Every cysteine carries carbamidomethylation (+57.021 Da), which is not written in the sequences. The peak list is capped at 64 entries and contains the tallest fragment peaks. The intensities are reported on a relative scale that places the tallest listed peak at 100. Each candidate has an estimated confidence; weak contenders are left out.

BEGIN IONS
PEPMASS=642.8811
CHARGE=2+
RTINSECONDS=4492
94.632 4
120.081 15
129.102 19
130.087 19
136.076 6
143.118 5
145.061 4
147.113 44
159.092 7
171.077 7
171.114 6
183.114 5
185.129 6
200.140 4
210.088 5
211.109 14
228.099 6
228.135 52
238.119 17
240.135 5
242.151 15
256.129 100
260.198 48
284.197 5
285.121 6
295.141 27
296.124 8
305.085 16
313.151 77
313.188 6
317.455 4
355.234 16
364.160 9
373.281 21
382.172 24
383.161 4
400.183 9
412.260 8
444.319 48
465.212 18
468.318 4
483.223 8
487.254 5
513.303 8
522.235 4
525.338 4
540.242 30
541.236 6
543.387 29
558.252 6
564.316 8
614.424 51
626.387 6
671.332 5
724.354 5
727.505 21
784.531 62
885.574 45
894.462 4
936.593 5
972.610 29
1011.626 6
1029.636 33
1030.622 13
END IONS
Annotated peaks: 129.102 y1-H2O | 130.087 y1-NH3 | 143.118 LG-CO internal | 145.061 GS internal | 147.113 y1 | 171.114 LG internal | 185.129 IA internal | 228.135 a2 | 238.119 b2-H2O | 242.151 GIA internal | 256.129 b2 | 260.198 y2 | 284.197 IAV internal | 295.141 b3-H2O | 296.124 b3-NH3 | 313.151 b3 | 355.234 IAVA internal | 373.281 y3 | 382.172 b4-H2O | 383.161 b4-NH3 | 400.183 b4 | 444.319 y4 | 483.223 b5-H2O | 540.242 b6-H2O | 543.387 y5 | 558.252 b6 | 614.424 y6 | 671.332 b7 | 727.505 y7 | 784.531 y8 | 885.574 y9 | 894.462 b10-H2O | 972.610 y10 | 1011.626 y11-H2O | 1029.636 y11
What it could be:
#1 (fo)-NLGSTGIAVAILK: fairly high
PTMs: formylation on the N-terminus; Intensity explained: 81%; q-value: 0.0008; Taxon: Sordaria macrospora; Measured neutral mass: 1283.748 Da; Order taken from the database: N1-L2

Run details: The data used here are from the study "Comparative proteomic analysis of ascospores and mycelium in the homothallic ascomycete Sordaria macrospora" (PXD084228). The sample originates from Sordaria macrospora. The sample: genotype: wild type; medium: SWG medium. Proteins were cut into peptides with trypsin. Instrument = Q Exactive HF; fragmentation = HCD.